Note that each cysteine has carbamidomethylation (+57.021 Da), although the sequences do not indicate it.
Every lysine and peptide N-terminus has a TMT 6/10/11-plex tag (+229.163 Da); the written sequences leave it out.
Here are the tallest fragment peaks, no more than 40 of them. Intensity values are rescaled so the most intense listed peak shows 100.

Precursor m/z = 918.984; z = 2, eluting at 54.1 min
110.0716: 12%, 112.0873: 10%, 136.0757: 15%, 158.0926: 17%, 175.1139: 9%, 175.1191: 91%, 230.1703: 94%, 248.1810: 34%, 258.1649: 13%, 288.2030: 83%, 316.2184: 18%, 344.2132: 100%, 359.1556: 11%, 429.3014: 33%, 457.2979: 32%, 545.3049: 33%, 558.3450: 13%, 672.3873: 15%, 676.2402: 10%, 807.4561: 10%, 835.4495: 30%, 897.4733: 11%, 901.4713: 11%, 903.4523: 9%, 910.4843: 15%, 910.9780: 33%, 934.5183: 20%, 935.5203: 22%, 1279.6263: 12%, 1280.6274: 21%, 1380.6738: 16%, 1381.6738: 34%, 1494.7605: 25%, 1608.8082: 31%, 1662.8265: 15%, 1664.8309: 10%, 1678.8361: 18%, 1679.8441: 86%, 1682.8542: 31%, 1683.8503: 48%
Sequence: NITGGYVTQELAGER
ID confidence: secure, 99%
PTMs: only the fixed ones; Molecular formula: C76[13C]4H130N21[15N]O27; Monoisotopic mass: 1835.9580 Da; Matched intensity: 52%; Neutral mass: 1835.953 Da; Residues whose order the peaks leave open: T8-E10, L11-E14
Assigned peaks: {"y1": 175.1191, "y5": 545.3049, "y8": 903.4523, "y12": 1279.6263, "y13": 1380.6738, "b1": 344.2132, "b2": 457.2979, "b3": 558.3450, "b5": 672.3873, "b6": 835.4495, "b7": 934.5183, "y1-NH3": 158.0926, "a1": 316.2184, "a2": 429.3014, "a6": 807.4561, "internal TQE": 359.1556, "imm. R-NH3": 112.0873, "imm. Y": 136.0757, "cleaved tag": 230.1703, "b7+i": 935.5203}

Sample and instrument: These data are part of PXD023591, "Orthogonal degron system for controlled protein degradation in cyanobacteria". Material from Synechococcus elongatus PCC 7942 = FACHB-805 was analysed. Experimental condition: strain: PCC 7942; method: TMT labelling, nanoLC-MS/MS Q Exactive HF-X, HCD DDA; mixed conditions: uninduced, 2 h induced, 4 h induced degron system (3 replicates each). The protease used was trypsin.